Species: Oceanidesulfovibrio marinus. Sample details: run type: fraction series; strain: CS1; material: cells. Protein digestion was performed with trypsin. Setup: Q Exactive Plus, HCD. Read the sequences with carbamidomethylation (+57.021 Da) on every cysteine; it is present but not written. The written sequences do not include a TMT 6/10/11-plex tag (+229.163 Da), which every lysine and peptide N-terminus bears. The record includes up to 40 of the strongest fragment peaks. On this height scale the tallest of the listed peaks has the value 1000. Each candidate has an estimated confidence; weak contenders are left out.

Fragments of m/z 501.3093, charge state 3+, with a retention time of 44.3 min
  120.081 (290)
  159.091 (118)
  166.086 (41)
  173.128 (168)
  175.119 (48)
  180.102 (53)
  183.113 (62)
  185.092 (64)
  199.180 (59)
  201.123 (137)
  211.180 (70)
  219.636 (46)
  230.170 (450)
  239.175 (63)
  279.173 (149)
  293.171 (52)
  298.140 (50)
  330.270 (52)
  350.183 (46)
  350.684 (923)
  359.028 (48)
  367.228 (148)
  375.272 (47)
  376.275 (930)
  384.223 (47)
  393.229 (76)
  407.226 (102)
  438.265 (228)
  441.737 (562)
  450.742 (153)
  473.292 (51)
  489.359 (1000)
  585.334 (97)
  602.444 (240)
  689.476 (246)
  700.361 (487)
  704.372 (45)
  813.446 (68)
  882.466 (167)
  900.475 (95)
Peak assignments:
ion	m/z
y1 +K	376.275
y2 +L	489.359
y3 +L	602.444
y4 +S	689.476
b1 +H	367.228
b2 +A	438.265
b2^2	219.636
b3 +F	585.334
b3^2	293.171
b4 +D	700.361
b4^2	350.684
b5 +L	813.446
b5^2	407.226
b6 +S	900.475
b6^2	450.742
b6-H2O	882.466
b6-H2O^2	441.737
int LS-CO	173.128
int LS-H2O	183.113
int LS	201.123
immonium F	120.081
cleaved tag	230.170
Proposed peptides:
- HAFDLSLLK: 0.99
Elemental formula: C65[13C]8H118N14[15N]2O17 | Monoisotopic mass: 1500.9070 Da | Error: -0.6 ppm | Intensity explained: 86% | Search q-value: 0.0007 | Source protein: Phenylalanine--tRNA ligase beta subunit (pheT, A0ABX6NKZ4) | Protein positions: 270-278 | Protein's organism: Oceanidesulfovibrio marinus | Measured neutral mass: 1500.906 Da | Cleavage: one end was not made by the enzyme